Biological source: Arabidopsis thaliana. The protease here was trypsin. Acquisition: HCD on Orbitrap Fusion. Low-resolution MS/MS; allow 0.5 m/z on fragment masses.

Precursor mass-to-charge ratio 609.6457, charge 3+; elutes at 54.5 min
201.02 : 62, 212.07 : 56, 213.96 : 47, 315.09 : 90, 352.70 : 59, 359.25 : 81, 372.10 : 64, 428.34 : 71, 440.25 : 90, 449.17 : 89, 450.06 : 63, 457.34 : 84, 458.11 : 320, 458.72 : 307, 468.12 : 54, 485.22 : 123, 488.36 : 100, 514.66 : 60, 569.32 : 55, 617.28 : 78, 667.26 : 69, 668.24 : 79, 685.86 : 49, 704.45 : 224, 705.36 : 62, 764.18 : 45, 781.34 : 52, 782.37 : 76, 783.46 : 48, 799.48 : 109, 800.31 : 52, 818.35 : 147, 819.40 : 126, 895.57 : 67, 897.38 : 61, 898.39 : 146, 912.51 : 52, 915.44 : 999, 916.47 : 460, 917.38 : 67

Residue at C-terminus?
Arginine, symbol R.

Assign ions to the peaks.
y3 +AIR at 359.25; y4 +E at 488.36; y5 +E at 617.28; y6 +S at 704.45; y6++ at 352.70; y7 +N at 818.35; y8 +P at 915.44; y8++ at 458.11; b4 at 372.10; b5 +I at 485.22; b8 +TVN at 799.48; b9 +L at 912.51; y8-NH3 at 898.39; y8-H2O++ at 449.17; b5-NH3 at 468.12; b6-NH3 at 569.32; b7-H2O at 667.26; b7-NH3 at 668.24; b8-H2O at 781.34; b8-NH3 at 782.37; y6 isotope at 705.36; b8-NH3 isotope at 783.46; y8 isotope at 916.47

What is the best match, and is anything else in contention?
AGENITVNLPNSEEAIR (prob. 99%)

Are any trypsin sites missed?
Count: 0.

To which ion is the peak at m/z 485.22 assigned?
The ion at m/z 485.22 is b5, corresponding to the first 5 residues (AGENI), charge 1+.